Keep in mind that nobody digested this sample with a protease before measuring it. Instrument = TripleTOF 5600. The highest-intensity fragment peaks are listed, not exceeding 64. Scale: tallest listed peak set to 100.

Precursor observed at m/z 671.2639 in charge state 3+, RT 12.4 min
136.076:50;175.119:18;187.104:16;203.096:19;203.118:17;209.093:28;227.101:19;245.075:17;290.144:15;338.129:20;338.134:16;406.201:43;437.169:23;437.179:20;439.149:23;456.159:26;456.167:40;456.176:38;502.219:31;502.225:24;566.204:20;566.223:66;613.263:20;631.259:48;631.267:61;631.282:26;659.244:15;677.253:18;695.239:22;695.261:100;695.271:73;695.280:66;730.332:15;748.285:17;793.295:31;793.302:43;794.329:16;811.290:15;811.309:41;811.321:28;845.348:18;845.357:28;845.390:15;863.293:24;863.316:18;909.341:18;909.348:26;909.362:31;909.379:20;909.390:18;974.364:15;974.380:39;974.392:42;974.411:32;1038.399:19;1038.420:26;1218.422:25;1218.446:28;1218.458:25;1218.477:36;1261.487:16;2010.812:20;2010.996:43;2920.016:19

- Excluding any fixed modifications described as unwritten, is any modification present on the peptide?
  Yep: oxidation on M14.

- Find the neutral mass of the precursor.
  The neutral mass is 2010.770 Da, from (m/z − 1.00728) × 3.

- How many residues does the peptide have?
  The peptide has 16 residues.

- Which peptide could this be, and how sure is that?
  EPEPENDYEDVEEM(ox)DR
Confidence: 99%

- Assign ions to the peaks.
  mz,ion
175.12,y1
290.14,y2
437.18,y3
566.22,y4
695.27,y5
794.33,y6
909.36,y7
1038.40,y8
227.10,b2
811.31,b7
974.38,b8
1218.45,b10
502.23,y4-CH4SO
631.27,y5-CH4SO
677.25,y5-H2O
730.33,y6-CH4SO
845.36,y7-CH4SO
974.41,y8-CH4SO
209.09,b2-H2O
338.13,b3-H2O
793.30,b7-H2O
136.08,immonium Y

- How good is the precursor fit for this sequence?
  Computed m/z 671.2618, giving +3.1 ppm error.

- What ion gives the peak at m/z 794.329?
  Ion: y6. m/z: 794.329. Corresponds to the last 6 residues (VEEMDR), charge 1+.

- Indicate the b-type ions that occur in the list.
  b2, b7, b8 and b10.

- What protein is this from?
  Hematopoietic lineage cell-specific protein (HCLS1, P14317), residues 371 to 386.